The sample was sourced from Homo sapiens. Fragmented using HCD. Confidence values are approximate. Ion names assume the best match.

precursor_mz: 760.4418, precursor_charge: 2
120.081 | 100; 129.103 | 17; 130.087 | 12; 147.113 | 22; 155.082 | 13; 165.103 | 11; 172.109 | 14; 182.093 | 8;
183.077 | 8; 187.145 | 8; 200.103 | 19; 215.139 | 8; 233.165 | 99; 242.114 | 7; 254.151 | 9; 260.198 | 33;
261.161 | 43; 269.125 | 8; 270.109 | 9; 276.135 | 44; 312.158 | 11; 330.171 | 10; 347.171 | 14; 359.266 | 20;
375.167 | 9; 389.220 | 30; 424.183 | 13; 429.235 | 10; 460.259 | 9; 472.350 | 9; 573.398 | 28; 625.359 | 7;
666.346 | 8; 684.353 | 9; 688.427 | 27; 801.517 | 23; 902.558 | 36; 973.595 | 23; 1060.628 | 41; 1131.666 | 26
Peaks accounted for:
mz,ion
147.113,y1+ +K
260.198,y2+ +L
359.266,y3+ +V
472.350,y4+ +L
573.398,y5+ +T
688.427,y6+ +D
801.517,y7+ +L
902.558,y8+ +T
973.595,y9+ +A
1060.628,y10+ +S
1131.666,y11+ +A
261.161,b2+ +LF
389.220,b3+ +Q
460.259,b4+ +A
129.103,y1-H2O+
130.087,y1-NH3+
233.165,a2+
172.109,int(QA-CO)
187.145,int(TL-CO)
200.103,int(QA)
215.139,int(TL)
276.135,int(FQ)
347.171,int(FQA)
429.235,int(DTLV)
120.081,immonium F
First choice: LFQASATLDTLVLK - 99%
Matched intensity: 84% | Observed mass: 1518.869 Da